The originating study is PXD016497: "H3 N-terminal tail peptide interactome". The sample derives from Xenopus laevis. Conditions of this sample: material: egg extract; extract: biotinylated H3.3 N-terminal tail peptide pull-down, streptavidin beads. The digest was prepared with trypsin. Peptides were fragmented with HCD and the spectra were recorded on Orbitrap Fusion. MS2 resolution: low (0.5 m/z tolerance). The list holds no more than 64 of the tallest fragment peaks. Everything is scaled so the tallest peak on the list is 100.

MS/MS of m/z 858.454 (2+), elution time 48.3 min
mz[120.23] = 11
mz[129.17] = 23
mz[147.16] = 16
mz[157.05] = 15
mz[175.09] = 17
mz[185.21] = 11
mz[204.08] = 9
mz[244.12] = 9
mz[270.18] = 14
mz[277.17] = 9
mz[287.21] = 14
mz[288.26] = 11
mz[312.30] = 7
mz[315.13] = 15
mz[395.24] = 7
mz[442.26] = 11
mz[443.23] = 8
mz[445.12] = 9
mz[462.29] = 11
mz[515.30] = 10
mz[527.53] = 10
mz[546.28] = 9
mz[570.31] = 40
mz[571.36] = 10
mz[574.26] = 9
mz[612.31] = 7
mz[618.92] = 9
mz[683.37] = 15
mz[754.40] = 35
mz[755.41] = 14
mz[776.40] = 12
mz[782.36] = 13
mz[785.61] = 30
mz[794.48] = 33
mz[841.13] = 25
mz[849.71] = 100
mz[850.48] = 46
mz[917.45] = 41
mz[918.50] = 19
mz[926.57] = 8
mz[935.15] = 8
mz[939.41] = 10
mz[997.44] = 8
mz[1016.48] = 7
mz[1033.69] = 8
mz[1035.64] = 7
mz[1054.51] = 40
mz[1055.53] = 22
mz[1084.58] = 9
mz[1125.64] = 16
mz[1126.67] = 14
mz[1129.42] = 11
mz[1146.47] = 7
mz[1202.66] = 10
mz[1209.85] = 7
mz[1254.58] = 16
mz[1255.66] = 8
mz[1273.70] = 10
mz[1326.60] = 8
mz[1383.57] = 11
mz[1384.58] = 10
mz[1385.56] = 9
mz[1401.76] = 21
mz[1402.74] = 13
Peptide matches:
#1 QWFEAHYALPLGRK, probability 0.99
Molecular formula: C82H118N22O19; Calculated monoisotopic mass: 1714.8944 Da; Intensity explained: 56%; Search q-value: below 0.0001; Precursor neutral mass: 1714.893 Da; Residues whose order the peaks leave open: P10-R13
Explained peaks:
- precursor-H2O^2, 849.71
- y8, 917.45
- y9, 1054.51
- y5, 570.31
- y7, 754.40
- y13^2, 794.48
- y9 13C, 1055.53
- y12, 1401.76
- y8 13C, 918.50
- y1, 147.16
- y10, 1125.64
- y11, 1254.58
- y6, 683.37
- b2, 315.13
- a2, 287.21
- y7 13C, 755.41
- b6-NH3, 782.36
- y12 13C, 1402.74
- b9-NH3, 1129.42
- b3, 462.29
- y5 13C, 571.36
- y11-H2O^2, 618.92
- b3-NH3, 445.12
- b4-NH3, 574.26
- y11 13C, 1255.66
- b8-NH3, 1016.48
- b9, 1146.47